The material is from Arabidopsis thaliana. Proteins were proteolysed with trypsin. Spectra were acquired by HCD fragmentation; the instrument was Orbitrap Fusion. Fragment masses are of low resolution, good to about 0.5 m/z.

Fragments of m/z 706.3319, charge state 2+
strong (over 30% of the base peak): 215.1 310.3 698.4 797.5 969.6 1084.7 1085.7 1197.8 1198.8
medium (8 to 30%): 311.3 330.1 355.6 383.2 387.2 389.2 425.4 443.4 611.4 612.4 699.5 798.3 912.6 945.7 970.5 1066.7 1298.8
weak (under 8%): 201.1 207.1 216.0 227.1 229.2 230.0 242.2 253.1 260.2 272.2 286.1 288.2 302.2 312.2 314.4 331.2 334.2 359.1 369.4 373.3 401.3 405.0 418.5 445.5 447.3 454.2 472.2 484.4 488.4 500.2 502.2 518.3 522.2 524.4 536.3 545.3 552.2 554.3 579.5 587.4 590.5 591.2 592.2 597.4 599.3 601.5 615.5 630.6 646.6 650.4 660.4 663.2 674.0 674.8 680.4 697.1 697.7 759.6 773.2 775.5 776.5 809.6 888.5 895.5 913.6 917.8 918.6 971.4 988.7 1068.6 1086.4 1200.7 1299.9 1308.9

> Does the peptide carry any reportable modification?
No modification to report.

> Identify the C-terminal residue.
Lysine (K).

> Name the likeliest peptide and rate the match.
LTLDGDVSGEDYK 0.99

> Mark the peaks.
ion	m/z
b2	215.1
y2	310.3
y3 or b4-H2O	425.4
b4	443.4
y4	554.3
b6-H2O	597.4
y5	611.4
y5 isotope	612.4
b6	615.5
y6-H2O	680.4
y6	698.4
y6 isotope	699.5
y7	797.5
y7 isotope	798.3
y8-NH3	895.5
y8	912.6
y8 isotope	913.6
y9	969.6
y9 isotope	970.5
y10-H2O	1066.7
y10	1084.7
y10 isotope	1085.7
y11	1197.8
y11 isotope	1198.8
y12	1298.8
y12 isotope	1299.9

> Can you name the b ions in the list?
b2, b4 and b6.

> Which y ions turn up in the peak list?
y2, y4, y5, y6, y7, y8, y9, y10, y11 and y12.

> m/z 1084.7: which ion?
m/z 1084.7 is assigned as y10, that is, the last 10 residues (DGDVSGEDYK), charge 1+.

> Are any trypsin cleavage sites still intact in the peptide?
No site was missed.